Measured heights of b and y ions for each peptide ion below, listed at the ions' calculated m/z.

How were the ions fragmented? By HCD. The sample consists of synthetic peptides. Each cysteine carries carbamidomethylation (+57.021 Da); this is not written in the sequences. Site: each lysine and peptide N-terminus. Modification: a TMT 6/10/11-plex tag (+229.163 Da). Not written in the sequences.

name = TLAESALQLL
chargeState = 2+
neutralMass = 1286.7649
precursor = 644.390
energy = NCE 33
m/z,Abund,Ion
132.102,70,y1+
245.186,290,y2+
331.218,20,b1+
373.245,30,y3+
444.302,40,b2+
515.339,90,b3+
644.382,300,b4+
731.414,220,b5+
802.451,999,b6+
915.535,360,b7+
1043.593,270,b8+

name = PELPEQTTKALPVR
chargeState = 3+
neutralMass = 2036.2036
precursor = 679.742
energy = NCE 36
m/z,Abund,Ion
175.119,999,y1+
371.240,509,y3+
456.266,979,b2+
456.813,70,y6++
484.324,160,y4+
507.337,70,y7++
555.361,150,y5+
557.861,110,y8++
569.350,959,b3+
621.890,350,y9++
666.402,60,b4+
686.411,50,y10++
734.938,799,y11++
741.932,330,b9++
777.451,589,b10++
791.480,410,y12++
795.445,280,b5+
833.993,400,b11++
856.001,50,y13++
882.519,50,b12++
912.619,60,y6+
923.504,80,b6+
932.053,290,b13++
1013.667,70,y7+
1114.715,90,y8+
1242.773,30,y9+
1468.869,180,y11+

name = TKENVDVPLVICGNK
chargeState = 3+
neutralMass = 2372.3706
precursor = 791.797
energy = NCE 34
m/z,Abund,Ion
331.218,10,b1+
354.189,40,y4++
376.276,90,y1+
409.263,20,b3++
410.731,10,y5++
466.284,60,b4++
490.319,50,y2+
515.818,50,b5++
547.340,190,y3+
565.334,50,y8++
573.332,999,b6++
622.866,430,b7++
671.393,170,b8++
707.371,300,y4+
727.935,260,b9++
777.469,110,b10++
820.455,220,y5+
834.011,20,b11++
919.523,80,y6+
1032.607,30,y7+
1129.660,110,y8+
1145.657,120,b6+
1228.729,20,y9+
1244.725,60,b7+

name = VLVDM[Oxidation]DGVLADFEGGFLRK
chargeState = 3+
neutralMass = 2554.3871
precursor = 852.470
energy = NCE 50
m/z,Abund,Ion
329.239,999,b1+
376.276,400,y1+
425.279,10,y5++
442.323,749,b2+
453.790,80,y6++
518.311,20,y7++
532.377,30,y2+
541.391,310,b3+
591.845,80,y8++
645.461,20,y3+
656.418,500,b4+
684.877,10,y10++
741.419,10,y11++
803.453,10,b5+
849.551,20,y5+
906.572,140,y6+
918.480,20,b6+
975.502,30,b7+
1035.615,40,y7+
1182.683,120,y8+
1297.710,30,y9+
1368.747,40,y10+
1481.831,30,y11+

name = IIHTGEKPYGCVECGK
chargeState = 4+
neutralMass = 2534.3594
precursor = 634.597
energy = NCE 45
m/z,Abund,Ion
217.152,20,y2++
297.168,30,y3++
297.202,190,b3++
343.254,729,b1+
347.726,130,b4++
376.237,50,b5++
376.276,350,y1+
413.260,210,b7+++
433.297,779,y2+
440.758,130,b6++
445.611,20,b8+++
456.338,999,b2+
499.966,30,b9+++
518.973,50,b10+++
593.328,539,y3+
619.387,320,b7++
667.913,20,b8++
694.445,50,b4+
722.370,370,y4+
749.445,40,b9++
751.466,30,b5+
777.956,60,b10++
821.439,70,y5+
857.971,20,b11++
880.509,110,b6+
1038.491,40,y7+

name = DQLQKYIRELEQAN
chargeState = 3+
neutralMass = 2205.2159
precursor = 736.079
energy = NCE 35
m/z,Abund,Ion
133.061,976,y1+
204.098,441,y2+
332.156,116,y3+
345.197,999,b1+
473.256,372,b2+
536.332,767,b5++
586.340,255,b3+
617.863,673,b6++
674.405,534,b7++
714.398,232,b4+
746.920,70,y10++
752.456,163,b8++
810.949,116,y11++
816.977,232,b9++
867.491,116,y12++
873.519,163,b10++
931.520,232,y13++
938.041,882,b11++
972.511,139,y8+
1002.070,720,b12++
1037.589,209,b13++
1135.574,70,y9+

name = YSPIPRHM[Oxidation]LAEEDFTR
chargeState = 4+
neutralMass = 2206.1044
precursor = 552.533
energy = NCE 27
m/z,Abund,Ion
276.167,77,y2+
409.888,538,b8+++
423.235,154,y3+
447.583,538,b9+++
471.262,384,b10+++
480.266,615,b2+
506.577,77,y12+++
514.276,307,b11+++
538.262,230,y4+
540.811,384,b7++
557.291,154,b12+++
595.633,77,b13+++
614.329,230,b8++
667.305,307,y5+
670.871,154,b9++
706.390,154,b10++
759.362,999,y12++
770.911,77,b11++
796.347,461,y6+
867.384,230,y7+

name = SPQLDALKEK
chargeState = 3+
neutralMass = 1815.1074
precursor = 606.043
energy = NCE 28
m/z,Abund,Ion
317.202,666,b1+
376.276,250,y1+
431.792,83,y3++
488.334,83,y4++
505.318,166,y2+
523.852,999,y5++
542.314,166,b3+
637.908,83,y7++
656.405,83,b8++
701.937,83,y8++
720.927,83,b9++
750.464,666,y9++
770.425,583,b5+
862.576,83,y3+

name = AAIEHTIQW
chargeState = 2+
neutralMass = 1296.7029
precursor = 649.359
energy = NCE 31
m/z,Abund,Ion
205.097,40,y1+
301.207,30,b1+
333.156,121,y2+
372.244,61,b2+
376.219,626,b5++
426.742,999,b6++
483.285,161,b7++
485.328,141,b3+
547.314,353,b8++
614.371,686,b4+
751.430,323,b5+
852.478,383,b6+
965.562,151,b7+

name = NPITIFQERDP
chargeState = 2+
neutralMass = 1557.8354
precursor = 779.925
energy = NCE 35
m/z,Abund,Ion
116.071,100,y1+
231.098,90,y2+
344.213,999,b1+
387.199,150,y3+
441.266,100,b2+
554.350,150,b3+
644.300,40,y5+
655.398,200,b4+
664.880,150,b9++
722.393,719,b10++
768.482,220,b5+
791.368,120,y6+
904.452,60,y7+
915.550,70,b6+
1005.500,170,y8+
1043.609,40,b7+
1118.584,100,y9+
1172.651,70,b8+
1215.637,649,y10+

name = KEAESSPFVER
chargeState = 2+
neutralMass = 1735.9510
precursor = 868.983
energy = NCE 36
m/z,Abund,Ion
175.119,999,y1+
304.162,170,y2+
545.811,190,b6++
587.428,210,b1+
647.351,170,y5+
667.871,849,b8++
716.471,170,b2+
717.406,460,b9++
781.927,699,b10++
821.415,569,y7+
916.550,539,b4+
1003.582,170,b5+
1021.495,519,y9+
1090.615,280,b6+
1150.537,190,y10+
1334.736,190,b8+
1562.847,509,b10+

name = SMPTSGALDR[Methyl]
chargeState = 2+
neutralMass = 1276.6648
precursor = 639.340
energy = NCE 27
m/z,Abund,Ion
189.135,999,y1+
317.202,250,b1+
448.243,509,b2+
481.242,30,y9++
545.304,50,y5+
632.336,90,y6+
646.343,60,b4+
733.375,70,b5+
790.397,40,b6+
830.437,480,y8+
861.434,110,b7+
961.477,130,y9+
974.518,90,b8+
1089.545,569,b9+

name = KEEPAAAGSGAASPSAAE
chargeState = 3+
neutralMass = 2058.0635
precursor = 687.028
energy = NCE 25
m/z,Abund,Ion
148.060,150,y1+
219.098,190,y2+
290.135,30,y3+
474.219,480,y5+
542.824,40,b6++
561.251,70,y6+
578.342,60,b7++
650.369,60,b9++
678.880,80,b10++
714.398,250,b11++
749.917,529,b12++
793.433,999,b13++
885.475,50,b15++
920.994,60,b16++
956.512,20,b17++

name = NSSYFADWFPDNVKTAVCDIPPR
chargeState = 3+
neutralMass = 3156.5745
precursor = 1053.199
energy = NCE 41
m/z,Abund,Ion
175.119,230,y1+
272.172,130,y2+
344.213,140,b1+
369.224,400,y3+
431.245,160,b2+
482.309,999,y4+
518.277,240,b3+
681.341,430,b4+
757.366,70,y6+
799.948,100,y12++
828.409,250,b5+
856.435,40,y7+
899.446,150,b6+
905.988,60,y14++
1014.473,949,b7+
1028.519,120,y9+
1200.552,160,b8+
1347.621,70,b9+
1385.777,70,y10+
1810.968,90,y14+